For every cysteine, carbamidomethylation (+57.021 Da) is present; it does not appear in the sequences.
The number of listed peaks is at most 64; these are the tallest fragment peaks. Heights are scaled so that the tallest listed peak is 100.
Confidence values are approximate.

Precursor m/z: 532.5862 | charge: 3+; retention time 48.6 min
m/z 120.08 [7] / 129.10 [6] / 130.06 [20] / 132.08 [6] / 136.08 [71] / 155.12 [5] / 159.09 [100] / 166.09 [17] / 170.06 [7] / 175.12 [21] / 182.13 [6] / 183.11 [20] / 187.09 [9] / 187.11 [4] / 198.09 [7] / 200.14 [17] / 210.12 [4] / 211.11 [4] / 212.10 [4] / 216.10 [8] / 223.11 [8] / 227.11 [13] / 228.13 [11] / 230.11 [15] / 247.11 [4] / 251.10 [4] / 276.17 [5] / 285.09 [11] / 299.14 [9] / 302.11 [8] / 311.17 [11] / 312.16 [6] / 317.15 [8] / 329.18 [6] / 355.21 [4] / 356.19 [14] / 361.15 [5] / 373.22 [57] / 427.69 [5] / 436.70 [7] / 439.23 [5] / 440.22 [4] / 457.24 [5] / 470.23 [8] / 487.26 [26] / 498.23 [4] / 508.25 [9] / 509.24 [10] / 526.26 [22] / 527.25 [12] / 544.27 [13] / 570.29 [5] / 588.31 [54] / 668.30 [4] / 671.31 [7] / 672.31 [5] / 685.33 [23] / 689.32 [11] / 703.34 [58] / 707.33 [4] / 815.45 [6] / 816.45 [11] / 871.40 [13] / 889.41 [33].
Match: QVTQSYWDTNPTR
Assignment confidence: 99%
Precursor error: -0.5 ppm
Share of listed intensity explained: 76%
Bonds covered: 11 of 12
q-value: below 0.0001
Protein match: Thrombospondin-1 (THBS1, P07996)
Position in protein: 1042-1054
Identified fragments:
m/z 120.08 [7] = n/a / 129.10 [6] = n/a / 130.06 [20] = n/a / 132.08 [6] = n/a / 136.08 [71] = Y immonium / 155.12 [5] = n/a / 159.09 [100] = W immonium / 166.09 [17] = n/a / 170.06 [7] = n/a / 175.12 [21] = y1 / 182.13 [6] = n/a / 183.11 [20] = n/a / 187.09 [9] = n/a / 187.11 [4] = y3^2+ / 198.09 [7] = QS-H2O internal / 200.14 [17] = a2 / 210.12 [4] = b2-H2O / 211.11 [4] = b2-NH3 / 212.10 [4] = NP internal / 216.10 [8] = QS internal / 223.11 [8] = SY-CO internal / 227.11 [13] = n/a / 228.13 [11] = b2 / 230.11 [15] = TQ internal / 247.11 [4] = n/a / 251.10 [4] = SY internal / 276.17 [5] = y2 / 285.09 [11] = n/a / 299.14 [9] = TQS-H2O internal / 302.11 [8] = WD internal / 311.17 [11] = b3-H2O / 312.16 [6] = b3-NH3 / 317.15 [8] = TQS internal / 329.18 [6] = b3 / 355.21 [4] = y3-H2O / 356.19 [14] = y3-NH3 / 361.15 [5] = n/a / 373.22 [57] = y3 / 427.69 [5] = n/a / 436.70 [7] = y7-NH3^2+ / 439.23 [5] = b4-H2O / 440.22 [4] = n/a / 457.24 [5] = b4 / 470.23 [8] = y4-NH3 / 487.26 [26] = y4 / 498.23 [4] = n/a / 508.25 [9] = n/a / 509.24 [10] = n/a / 526.26 [22] = b5-H2O / 527.25 [12] = n/a / 544.27 [13] = b5 / 570.29 [5] = y5-H2O / 588.31 [54] = y5 / 668.30 [4] = n/a / 671.31 [7] = n/a / 672.31 [5] = n/a / 685.33 [23] = y6-H2O / 689.32 [11] = b6-H2O / 703.34 [58] = y6 / 707.33 [4] = b6 / 815.45 [6] = n/a / 816.45 [11] = n/a / 871.40 [13] = y7-H2O / 889.41 [33] = y7.

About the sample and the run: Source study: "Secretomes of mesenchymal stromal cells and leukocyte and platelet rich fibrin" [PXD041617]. Origin (species): Homo sapiens. Sample conditions: material: L-PRF conditioned medium; extract: conditioned medium, 3 kDa ultrafiltration. Protease: trypsin. Fragmentation was carried out by HCD, with LTQ Orbitrap Elite as the instrument.